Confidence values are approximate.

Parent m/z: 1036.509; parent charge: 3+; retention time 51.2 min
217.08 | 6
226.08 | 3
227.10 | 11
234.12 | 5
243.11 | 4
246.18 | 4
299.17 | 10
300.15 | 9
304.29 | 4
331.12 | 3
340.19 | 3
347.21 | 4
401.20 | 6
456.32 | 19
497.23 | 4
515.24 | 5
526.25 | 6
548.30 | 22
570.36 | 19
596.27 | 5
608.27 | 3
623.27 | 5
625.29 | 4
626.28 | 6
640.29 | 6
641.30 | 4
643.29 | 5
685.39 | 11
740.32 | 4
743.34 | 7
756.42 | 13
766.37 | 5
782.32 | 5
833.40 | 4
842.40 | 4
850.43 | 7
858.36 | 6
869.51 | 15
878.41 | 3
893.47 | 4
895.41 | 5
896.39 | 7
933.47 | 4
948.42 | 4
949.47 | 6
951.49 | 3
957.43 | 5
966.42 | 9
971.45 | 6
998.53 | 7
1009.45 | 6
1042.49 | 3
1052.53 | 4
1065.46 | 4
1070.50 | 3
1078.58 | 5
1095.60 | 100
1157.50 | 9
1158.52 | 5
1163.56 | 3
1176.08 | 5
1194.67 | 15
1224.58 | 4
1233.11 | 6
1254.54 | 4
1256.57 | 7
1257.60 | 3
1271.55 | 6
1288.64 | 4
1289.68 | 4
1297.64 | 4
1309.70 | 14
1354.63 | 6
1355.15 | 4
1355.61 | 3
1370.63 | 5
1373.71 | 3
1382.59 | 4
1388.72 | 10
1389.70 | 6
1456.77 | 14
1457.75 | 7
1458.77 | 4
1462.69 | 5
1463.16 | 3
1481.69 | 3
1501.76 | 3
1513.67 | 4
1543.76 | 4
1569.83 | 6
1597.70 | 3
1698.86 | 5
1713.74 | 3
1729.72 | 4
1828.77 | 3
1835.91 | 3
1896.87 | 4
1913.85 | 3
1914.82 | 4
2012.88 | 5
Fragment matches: 246.18 (y2 +VK), 456.32 (y4 +PL), 570.36 (y5 +N), 685.39 (y6 +D), 756.42 (y7 +A), 869.51 (y8 +L), 998.53 (y9 +E), 1095.60 (y10 +P), 548.30 (y10++), 1194.67 (y11 +V), 1309.70 (y12 +D), 1456.77 (y13 +F), 1569.83 (y14 +L), 1698.86 (y15 +E), 1176.08 (y21++), 1233.11 (y22++ +N), 300.15 (b3 +ALD), 401.20 (b4 +T), 515.24 (b5 +N), 643.29 (b6 +Q), 1913.85 (b17), 957.43 (b17++), 1078.58 (y10-NH3), 1224.58 (y22-NH3++), 1288.64 (y23-NH3++), 497.23 (b5-H2O), 625.29 (b6-H2O), 626.28 (b6-NH3), 740.32 (b7-NH3), 1254.54 (b12-H2O), 948.42 (b17-H2O++), 217.08 (internal DT), 227.10 (internal PE), 243.11 (internal NQ), 331.12 (internal DTN), 340.19 (internal PEL), 526.25 (internal PELAD), 640.29 (internal PELADN)
Peptide candidates:
1) ALDTNQNGELDTHELFDVPELADNPLVK (secure)
Monoisotopic mass: 3106.5095 Da; Backbone bonds with an ion: 18 of 27; Neutral mass: 3106.505 Da; Order not shown by the fragments: A1-D3, G8-H13, P25-L26, V27-K28

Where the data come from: This one is from Toxoplasma gondii GT1. Recorded for this sample: material: tachyzoites. Digestion enzyme: trypsin. Note that the instrument was Q Exactive.